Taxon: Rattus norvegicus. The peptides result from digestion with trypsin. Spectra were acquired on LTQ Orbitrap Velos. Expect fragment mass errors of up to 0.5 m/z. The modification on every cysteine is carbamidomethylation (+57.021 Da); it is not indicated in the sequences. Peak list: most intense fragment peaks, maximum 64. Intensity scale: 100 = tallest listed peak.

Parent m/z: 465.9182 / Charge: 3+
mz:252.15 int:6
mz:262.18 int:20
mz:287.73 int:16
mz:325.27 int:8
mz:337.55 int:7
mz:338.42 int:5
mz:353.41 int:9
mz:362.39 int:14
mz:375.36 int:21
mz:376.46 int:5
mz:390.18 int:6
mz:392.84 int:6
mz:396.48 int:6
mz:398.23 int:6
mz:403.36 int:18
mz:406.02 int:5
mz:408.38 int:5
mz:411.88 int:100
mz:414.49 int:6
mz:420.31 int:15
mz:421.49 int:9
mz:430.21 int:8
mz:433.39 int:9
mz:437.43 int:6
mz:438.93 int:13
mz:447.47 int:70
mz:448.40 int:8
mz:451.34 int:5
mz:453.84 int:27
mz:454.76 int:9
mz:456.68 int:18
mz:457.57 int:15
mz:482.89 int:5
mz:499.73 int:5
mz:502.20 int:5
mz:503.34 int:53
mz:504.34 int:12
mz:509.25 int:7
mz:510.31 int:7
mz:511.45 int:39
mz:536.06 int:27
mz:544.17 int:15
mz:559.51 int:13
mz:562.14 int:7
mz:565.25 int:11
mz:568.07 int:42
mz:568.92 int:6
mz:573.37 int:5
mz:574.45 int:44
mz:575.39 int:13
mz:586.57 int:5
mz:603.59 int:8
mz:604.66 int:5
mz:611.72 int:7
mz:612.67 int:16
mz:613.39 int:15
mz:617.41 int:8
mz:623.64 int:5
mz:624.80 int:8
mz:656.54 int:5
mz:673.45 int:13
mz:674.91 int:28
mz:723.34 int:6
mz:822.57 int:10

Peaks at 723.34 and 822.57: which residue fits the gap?
The gap amounts to 99.23; the matching residue is valine (V) at residue mass 99.07.

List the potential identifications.
1. SHLQEQVAQLSR: 99%

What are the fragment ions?
411.88 (b7²⁺); 447.47 (b8²⁺); 503.34 (y4); 574.45 (y5); 568.07 (b10²⁺); 511.45 (b9²⁺); 375.36 (y3); 262.18 (y2); 287.73 (y5²⁺); 362.39 (b6²⁺); 575.39 (y5 13C); 673.45 (y6); 504.34 (y4 13C); 822.57 (b7); 353.41 (b6-H2O²⁺); 723.34 (b6); 252.15 (y4²⁺); 376.46 (y3 13C)

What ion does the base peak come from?
The peak at m/z 411.88 is assigned to b7²⁺, which represents the first 7 residues (SHLQEQV), charge 2+.

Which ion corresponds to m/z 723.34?
The peak at m/z 723.34 comes from b6, that is, the first 6 residues (SHLQEQ), charge 1+.

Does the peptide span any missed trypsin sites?
No missed cleavages.

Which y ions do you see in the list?
y2, y3, y4, y5 and y6.